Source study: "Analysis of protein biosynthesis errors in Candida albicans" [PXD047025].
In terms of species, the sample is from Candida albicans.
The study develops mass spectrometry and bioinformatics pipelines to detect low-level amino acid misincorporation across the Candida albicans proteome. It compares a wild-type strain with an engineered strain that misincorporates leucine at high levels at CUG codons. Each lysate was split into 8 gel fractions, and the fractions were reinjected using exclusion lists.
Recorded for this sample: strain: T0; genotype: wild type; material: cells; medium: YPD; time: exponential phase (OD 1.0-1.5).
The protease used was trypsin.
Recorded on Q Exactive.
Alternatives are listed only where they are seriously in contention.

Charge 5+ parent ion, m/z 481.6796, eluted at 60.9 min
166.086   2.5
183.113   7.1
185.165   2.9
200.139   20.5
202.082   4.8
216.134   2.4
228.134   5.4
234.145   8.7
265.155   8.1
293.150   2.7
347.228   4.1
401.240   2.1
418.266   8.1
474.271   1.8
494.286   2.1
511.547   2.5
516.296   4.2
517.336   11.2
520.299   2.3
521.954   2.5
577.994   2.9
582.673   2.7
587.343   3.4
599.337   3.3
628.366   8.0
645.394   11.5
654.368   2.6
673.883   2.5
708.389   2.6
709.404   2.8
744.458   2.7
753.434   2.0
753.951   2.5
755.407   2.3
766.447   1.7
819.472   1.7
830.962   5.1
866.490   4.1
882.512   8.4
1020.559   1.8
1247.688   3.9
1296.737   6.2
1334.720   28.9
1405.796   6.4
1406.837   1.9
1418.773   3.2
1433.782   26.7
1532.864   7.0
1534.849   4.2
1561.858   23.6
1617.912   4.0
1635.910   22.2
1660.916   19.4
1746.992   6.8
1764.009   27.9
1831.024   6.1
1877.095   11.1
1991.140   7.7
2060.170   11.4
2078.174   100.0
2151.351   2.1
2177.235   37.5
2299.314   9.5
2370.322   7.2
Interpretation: NLVSNIKEQLRLDHVQVALSK, very high, 99%
Modifications: none; Monoisotopic mass: 2403.3598 Da; Precursor error: +0.8 ppm; Share of listed intensity explained: 62%; Organism: Candida albicans; Order not shown by the fragments: N1-L2, E8-H14, S20-K21
Interpreted peaks:
- 2078.174: y18
- 2177.235: y19
- 1764.009: y15
- 1635.910: y14
- 200.139: a2
- 1660.916: b14
- 645.394: y6
- 2060.170: y18-H2O
- 517.336: y5
- 1877.095: y16
- 234.145: y2
- 882.512: y15++
- 418.266: y4
- 628.366: y6-NH3
- 1991.140: y17
- 1746.992: y15-NH3
- 228.134: b2
- 830.962: b14++
- 202.082: SN internal
- 347.228: y3
- 1617.912: y14-H2O
- 744.458: y7
- 216.134: y2-H2O
- 401.240: y4-NH3